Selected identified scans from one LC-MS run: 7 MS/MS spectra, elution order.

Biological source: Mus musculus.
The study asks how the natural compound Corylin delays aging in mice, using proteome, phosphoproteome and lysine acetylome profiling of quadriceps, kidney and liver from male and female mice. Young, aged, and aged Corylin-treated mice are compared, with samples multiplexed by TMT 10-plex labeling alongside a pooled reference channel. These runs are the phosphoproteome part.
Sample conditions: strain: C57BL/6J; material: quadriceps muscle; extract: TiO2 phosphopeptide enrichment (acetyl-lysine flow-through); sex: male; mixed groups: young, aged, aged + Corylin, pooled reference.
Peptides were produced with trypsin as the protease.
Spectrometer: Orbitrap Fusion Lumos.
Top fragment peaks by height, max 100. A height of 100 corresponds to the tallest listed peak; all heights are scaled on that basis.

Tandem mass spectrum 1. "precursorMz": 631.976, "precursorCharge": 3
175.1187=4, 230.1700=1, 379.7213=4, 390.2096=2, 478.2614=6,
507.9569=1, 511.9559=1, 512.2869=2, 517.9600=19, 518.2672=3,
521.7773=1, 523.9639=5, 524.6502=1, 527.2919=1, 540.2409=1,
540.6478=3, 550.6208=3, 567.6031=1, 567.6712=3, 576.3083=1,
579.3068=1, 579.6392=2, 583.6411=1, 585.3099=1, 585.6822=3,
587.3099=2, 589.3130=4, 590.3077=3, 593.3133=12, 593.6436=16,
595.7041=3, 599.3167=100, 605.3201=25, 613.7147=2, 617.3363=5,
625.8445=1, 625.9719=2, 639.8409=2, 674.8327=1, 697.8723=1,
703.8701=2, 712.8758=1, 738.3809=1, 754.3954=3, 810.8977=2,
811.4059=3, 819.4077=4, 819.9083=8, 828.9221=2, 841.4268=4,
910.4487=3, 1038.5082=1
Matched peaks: y1 at 175.1187, y3 at 390.2096, y4 at 518.2672, y5 at 617.3363, y6 at 754.3954, y7 at 841.4268, y11+++ at 550.6208, b4++ at 379.7213, y8-H3PO4 at 910.4487, y9-H3PO4 at 1038.5082, b3-NH3 at 585.3099, b6-H3PO4++ at 478.2614, b7-H3PO4++ at 521.7773, b8-H3PO4++ at 590.3077, b9-H3PO4++ at 639.8409, b10-H3PO4++ at 703.8701, precursor-H3PO4+++ at 599.3167, precursor-H2O+++ at 625.9719, cleaved tag at 230.1700
What it could be:
- (+42.01)-SDK(+229.16)RQS(+79.97)SHVQSQR - probable
Backbone bonds with an ion: 8 of 12; Species: Mus musculus; Residues whose order the peaks leave open: S1-D2, K3-R4, Q5-S6, S11-Q12

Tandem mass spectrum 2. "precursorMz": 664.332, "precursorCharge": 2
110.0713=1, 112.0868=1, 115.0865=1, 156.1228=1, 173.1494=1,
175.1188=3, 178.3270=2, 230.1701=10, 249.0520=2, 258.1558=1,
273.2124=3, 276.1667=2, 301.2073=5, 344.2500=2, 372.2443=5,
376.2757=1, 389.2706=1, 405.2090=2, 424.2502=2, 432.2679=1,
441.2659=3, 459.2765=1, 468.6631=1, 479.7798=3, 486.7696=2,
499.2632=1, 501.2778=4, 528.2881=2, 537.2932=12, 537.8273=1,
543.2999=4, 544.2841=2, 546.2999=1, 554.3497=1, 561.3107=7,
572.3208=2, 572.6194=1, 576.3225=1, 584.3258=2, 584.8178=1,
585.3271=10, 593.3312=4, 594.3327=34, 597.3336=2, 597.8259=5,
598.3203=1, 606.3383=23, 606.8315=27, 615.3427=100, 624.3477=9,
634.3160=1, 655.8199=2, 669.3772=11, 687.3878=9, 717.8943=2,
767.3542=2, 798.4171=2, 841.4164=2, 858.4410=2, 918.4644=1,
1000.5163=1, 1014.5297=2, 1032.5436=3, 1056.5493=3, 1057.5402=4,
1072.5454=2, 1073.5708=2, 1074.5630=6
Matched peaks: y1 at 175.1188, y2 at 276.1667, y3 at 432.2679, y4 at 561.3107, b1 at 301.2073, b2 at 372.2443, b5 at 767.3542, y2-H2O at 258.1558, y4-H2O at 543.2999, y4-NH3 at 544.2841, y7-H3PO4 at 858.4410, b3-H3PO4 at 441.2659, b4-H3PO4 at 554.3497, b4-H2O at 634.3160, b5-H3PO4 at 669.3772, b6-H3PO4 at 798.4171, b8-H3PO4++ at 528.2881, a1 at 273.2124, a2 at 344.2500, precursor-H3PO4++ at 615.3427, precursor-NH3++ at 655.8199, immonium R-NH3 at 112.0868, cleaved tag at 230.1701
What it could be:
- (+229.16)-AAS(+79.97)LDERTR - secure
Backbone bonds with an ion: 6 of 8; Species: Mus musculus; Residues whose order the peaks leave open: S3-D5

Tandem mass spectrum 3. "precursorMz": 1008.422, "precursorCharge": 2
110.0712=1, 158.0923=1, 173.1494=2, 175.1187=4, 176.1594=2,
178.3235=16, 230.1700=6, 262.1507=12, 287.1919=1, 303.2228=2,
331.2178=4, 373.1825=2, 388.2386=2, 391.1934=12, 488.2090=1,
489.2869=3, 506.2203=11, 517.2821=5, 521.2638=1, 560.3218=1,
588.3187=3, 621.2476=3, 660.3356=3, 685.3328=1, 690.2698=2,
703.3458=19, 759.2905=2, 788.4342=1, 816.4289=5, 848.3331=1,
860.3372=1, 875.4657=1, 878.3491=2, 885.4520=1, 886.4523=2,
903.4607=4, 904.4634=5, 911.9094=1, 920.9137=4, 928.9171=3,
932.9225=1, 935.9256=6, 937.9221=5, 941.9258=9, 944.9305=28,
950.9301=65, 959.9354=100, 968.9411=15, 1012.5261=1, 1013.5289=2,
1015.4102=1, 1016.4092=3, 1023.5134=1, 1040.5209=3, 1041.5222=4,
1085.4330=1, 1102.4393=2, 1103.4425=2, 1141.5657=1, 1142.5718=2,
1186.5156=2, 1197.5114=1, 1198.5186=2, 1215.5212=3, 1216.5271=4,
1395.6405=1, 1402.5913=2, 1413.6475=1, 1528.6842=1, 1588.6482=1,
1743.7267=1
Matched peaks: y1 at 175.1187, y2 at 262.1507, y3 at 391.1934, y4 at 506.2203, y5 at 621.2476, b1 at 331.2178, b2 at 388.2386, b3 at 517.2821, b4 at 588.3187, b5 at 703.3458, b6 at 816.4289, b7 at 903.4607, b8 at 1040.5209, b9 at 1141.5657, y1-NH3 at 158.0923, y3-H2O at 373.1825, y4-H2O at 488.2090, y6-H3PO4 at 690.2698, y8-H3PO4 at 878.3491, y9-H3PO4 at 1015.4102, y10-H3PO4 at 1102.4393, y11-H3PO4 at 1215.5212, b5-H2O at 685.3328, b7-H2O at 885.4520, a1 at 303.2228, a3 at 489.2869, a4 at 560.3218, a6 at 788.4342, a7 at 875.4657, a8 at 1012.5261, immonium H at 110.0712, cleaved tag at 230.1700, b8 13C at 1041.5222, y11-H3PO4 13C at 1216.5271
What it could be:
- (+229.16)-TGEADLSHTSS(+79.97)DDESR - probable
- (+229.16)-TGEADLSHTS(+79.97)SDDESR - outside chance
Backbone bonds with an ion: 14 of 15; Species: Mus musculus; Residues whose order the peaks leave open: S10-S11

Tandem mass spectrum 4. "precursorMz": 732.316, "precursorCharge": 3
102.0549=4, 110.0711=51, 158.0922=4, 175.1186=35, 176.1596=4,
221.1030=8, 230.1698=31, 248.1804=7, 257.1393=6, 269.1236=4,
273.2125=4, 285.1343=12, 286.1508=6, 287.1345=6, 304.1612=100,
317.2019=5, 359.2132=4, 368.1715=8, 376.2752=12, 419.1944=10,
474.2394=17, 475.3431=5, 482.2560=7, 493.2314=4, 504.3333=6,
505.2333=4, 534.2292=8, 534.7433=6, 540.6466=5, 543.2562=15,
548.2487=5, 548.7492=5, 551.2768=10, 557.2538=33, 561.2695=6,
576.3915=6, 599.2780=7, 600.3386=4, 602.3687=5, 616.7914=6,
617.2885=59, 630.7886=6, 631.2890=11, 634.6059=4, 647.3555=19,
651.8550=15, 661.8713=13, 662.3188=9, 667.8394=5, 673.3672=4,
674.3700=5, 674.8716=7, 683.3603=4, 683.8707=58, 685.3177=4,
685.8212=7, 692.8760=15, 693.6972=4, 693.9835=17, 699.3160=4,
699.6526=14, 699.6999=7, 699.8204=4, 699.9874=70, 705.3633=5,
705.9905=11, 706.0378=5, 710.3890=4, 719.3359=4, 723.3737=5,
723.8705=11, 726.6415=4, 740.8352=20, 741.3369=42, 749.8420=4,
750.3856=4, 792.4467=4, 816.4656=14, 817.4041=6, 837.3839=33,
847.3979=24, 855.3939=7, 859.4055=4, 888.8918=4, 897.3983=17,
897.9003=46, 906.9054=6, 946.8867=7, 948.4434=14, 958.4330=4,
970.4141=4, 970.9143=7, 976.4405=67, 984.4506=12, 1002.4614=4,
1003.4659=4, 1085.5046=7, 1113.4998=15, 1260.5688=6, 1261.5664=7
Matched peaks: y1 at 175.1186, y2 at 304.1612, y5 at 617.2885, b1 at 359.2132, b2 at 474.2394, b3 at 561.2695, b4 at 662.3188, b6 at 847.3979, b7 at 976.4405, b8 at 1113.4998, b8++ at 557.2538, b9 at 1260.5688, b9++ at 630.7886, b10++ at 699.3160, y1-NH3 at 158.0922, y2-H2O at 286.1508, y2-NH3 at 287.1345, y5-H2O at 599.2780, y7-H3PO4 at 837.3839, y8-H3PO4 at 984.4506, b3-H2O at 543.2562, b7-H2O at 958.4330, b8-H2O++ at 548.2487, b11-H3PO4++ at 740.8352, b14-H3PO4++ at 897.3983, a7 at 948.4434, a8 at 1085.5046, precursor-H3PO4+++ at 699.6526, precursor-NH3+++ at 726.6415, internal HF-CO at 257.1393, internal HF at 285.1343, immonium E at 102.0549, immonium H at 110.0711, cleaved tag at 230.1698, b8-H2O++ 13C at 548.7492, b10++ 13C at 699.8204, b9 13C at 1261.5664
What it could be:
- (+229.16)-EDSTANEHFHT(+79.97)PTDER - secure
Backbone bonds with an ion: 12 of 15; Residues whose order the peaks leave open: A5-N6, P12-D14

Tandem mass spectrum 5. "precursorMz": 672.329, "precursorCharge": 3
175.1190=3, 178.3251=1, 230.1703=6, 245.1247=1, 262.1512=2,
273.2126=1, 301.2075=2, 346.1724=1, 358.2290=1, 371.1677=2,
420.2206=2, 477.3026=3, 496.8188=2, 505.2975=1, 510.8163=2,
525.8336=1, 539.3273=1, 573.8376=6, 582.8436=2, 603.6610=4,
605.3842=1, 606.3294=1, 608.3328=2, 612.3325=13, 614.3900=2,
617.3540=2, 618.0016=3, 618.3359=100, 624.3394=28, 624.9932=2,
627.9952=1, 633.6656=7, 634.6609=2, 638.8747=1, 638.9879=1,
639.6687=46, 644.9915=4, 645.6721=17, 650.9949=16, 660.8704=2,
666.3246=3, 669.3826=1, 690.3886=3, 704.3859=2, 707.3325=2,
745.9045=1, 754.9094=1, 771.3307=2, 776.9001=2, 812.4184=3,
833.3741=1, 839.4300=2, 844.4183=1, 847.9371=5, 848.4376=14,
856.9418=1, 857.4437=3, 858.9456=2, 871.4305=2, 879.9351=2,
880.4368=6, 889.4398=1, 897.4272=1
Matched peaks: y1 at 175.1190, y2 at 262.1512, y7 at 771.3307, b1 at 301.2075, b2 at 358.2290, b3 at 505.2975, b6++ at 510.8163, b7++ at 539.3273, y2-NH3 at 245.1247, y3-NH3 at 346.1724, y7-CH4SO at 707.3325, b8-H3PO4++ at 573.8376, b9-H3PO4++ at 617.3540, b10-H3PO4++ at 660.8704, b11-H3PO4++ at 704.3859, a1 at 273.2126, a3 at 477.3026, precursor-H3PO4+++ at 639.6687, precursor-CH4SO+++ at 650.9949, precursor-H2O+++ at 666.3246, cleaved tag at 230.1703
What it could be:
- (+229.16)-AGFGTK(+229.16)GS(+79.97)SSSM(+15.99)TSR - probable
Backbone bonds with an ion: 8 of 14; Species: Mus musculus; Residues whose order the peaks leave open: G4-K6, S9-T13

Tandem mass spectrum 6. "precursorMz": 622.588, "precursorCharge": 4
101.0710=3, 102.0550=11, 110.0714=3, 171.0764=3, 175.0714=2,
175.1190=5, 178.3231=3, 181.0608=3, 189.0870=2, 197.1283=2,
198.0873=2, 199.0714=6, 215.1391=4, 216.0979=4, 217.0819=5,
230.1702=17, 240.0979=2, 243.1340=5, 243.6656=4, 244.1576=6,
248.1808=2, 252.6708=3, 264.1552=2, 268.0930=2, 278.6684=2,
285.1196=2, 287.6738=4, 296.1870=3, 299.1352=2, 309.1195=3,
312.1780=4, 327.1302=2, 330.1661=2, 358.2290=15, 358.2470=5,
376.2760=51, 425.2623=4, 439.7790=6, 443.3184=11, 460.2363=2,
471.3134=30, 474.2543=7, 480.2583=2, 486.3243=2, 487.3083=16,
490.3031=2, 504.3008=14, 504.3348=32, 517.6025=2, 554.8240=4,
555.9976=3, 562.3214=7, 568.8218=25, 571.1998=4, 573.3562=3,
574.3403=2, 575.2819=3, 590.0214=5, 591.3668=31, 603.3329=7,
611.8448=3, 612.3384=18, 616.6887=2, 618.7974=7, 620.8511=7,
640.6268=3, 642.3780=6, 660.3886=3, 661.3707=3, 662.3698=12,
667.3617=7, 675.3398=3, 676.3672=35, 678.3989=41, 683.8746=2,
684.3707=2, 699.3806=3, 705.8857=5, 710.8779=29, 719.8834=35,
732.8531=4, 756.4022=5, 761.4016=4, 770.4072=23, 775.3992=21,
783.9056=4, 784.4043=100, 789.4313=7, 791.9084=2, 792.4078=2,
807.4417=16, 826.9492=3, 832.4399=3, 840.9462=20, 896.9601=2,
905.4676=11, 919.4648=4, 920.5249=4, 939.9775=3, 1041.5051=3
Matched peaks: y1 at 376.2760, y2 at 504.3348, y2++ at 252.6708, y3 at 591.3668, y3++ at 296.1870, y4 at 678.3989, y5 at 807.4417, y6 at 920.5249, b1 at 358.2290, b2++ at 358.2470, b3++ at 439.7790, b4++ at 504.3008, b5++ at 568.8218, b6++ at 612.3384, b7++ at 676.3672, b8++ at 719.8834, b9++ at 784.4043, b10++ at 840.9462, b11++ at 905.4676, y2-H2O at 486.3243, y2-NH3 at 487.3083, y2-NH3++ at 244.1576, y3-H2O at 573.3562, y3-NH3 at 574.3403, y3-NH3++ at 287.6738, y4-H2O at 660.3886, y4-NH3 at 661.3707, y5-H2O at 789.4313, b6-H2O++ at 603.3329, b7-H2O++ at 667.3617, b8-H2O++ at 710.8779, b9-H2O++ at 775.3992, b10-NH3++ at 832.4399, b11-NH3++ at 896.9601, b12-H2O++ at 939.9775, internal SS at 175.0714, internal ES-CO at 189.0870, internal SQ-H2O at 198.0873, internal ES-H2O at 199.0714, internal EL-CO at 215.1391, internal SQ at 216.0979, internal ES at 217.0819, internal EL at 243.1340, internal SEL at 330.1661, immonium Q at 101.0710, immonium E at 102.0550, cleaved tag at 230.1702
What it could be:
- (+229.16)-QK(+229.16)YEESQSELESSQK(+229.16) - secure
Backbone bonds with an ion: 14 of 14; Residues whose order the peaks leave open: none

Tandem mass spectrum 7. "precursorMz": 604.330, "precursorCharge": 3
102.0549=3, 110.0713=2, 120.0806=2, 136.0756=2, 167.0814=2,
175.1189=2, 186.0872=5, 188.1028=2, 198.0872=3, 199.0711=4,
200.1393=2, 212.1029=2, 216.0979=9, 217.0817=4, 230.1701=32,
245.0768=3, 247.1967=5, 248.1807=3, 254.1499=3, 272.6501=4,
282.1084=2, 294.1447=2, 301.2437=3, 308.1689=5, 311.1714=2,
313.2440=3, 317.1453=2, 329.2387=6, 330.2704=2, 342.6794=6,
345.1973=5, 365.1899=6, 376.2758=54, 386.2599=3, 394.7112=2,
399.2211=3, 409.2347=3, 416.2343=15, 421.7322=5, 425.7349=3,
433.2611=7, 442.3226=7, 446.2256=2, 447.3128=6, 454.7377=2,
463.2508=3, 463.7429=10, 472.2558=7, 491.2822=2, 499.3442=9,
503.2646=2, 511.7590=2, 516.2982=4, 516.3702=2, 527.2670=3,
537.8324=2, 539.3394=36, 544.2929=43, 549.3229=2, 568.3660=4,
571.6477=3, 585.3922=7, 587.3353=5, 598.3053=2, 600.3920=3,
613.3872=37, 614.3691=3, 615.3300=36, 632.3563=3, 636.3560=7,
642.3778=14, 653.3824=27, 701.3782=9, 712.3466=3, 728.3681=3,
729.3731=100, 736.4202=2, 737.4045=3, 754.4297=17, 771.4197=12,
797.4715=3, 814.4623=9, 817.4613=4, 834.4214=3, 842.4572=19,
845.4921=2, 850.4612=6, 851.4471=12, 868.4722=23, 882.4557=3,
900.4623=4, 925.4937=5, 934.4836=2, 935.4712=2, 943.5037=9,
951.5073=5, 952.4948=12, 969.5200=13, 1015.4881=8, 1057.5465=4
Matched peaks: y1 at 376.2758, y2 at 539.3394, y3 at 653.3824, y4 at 754.4297, y5 at 868.4722, y6 at 969.5200, b1 at 345.1973, b2 at 416.2343, b3 at 544.2929, b4 at 615.3300, b5 at 729.3731, b6 at 842.4572, b7 at 943.5037, b8 at 1057.5465, y3-NH3 at 636.3560, y4-H2O at 736.4202, y4-NH3 at 737.4045, y5-H2O at 850.4612, y5-NH3 at 851.4471, y5-H2O++ at 425.7349, y6-H2O at 951.5073, y6-NH3 at 952.4948, b3-NH3 at 527.2670, b4-NH3 at 598.3053, b5-NH3 at 712.3466, b7-H2O at 925.4937, a3 at 516.2982, a4 at 587.3353, a5 at 701.3782, a6 at 814.4623, internal AN at 186.0872, internal TN-CO at 188.1028, internal TN-H2O at 198.0872, internal TN at 216.0979, internal TNT at 317.1453, immonium Y at 136.0756, cleaved tag at 230.1701
What it could be:
- (+229.16)-DAQANITNTNYK(+229.16) - secure
Backbone bonds with an ion: 11 of 11; Species: Mus musculus; Residues whose order the peaks leave open: none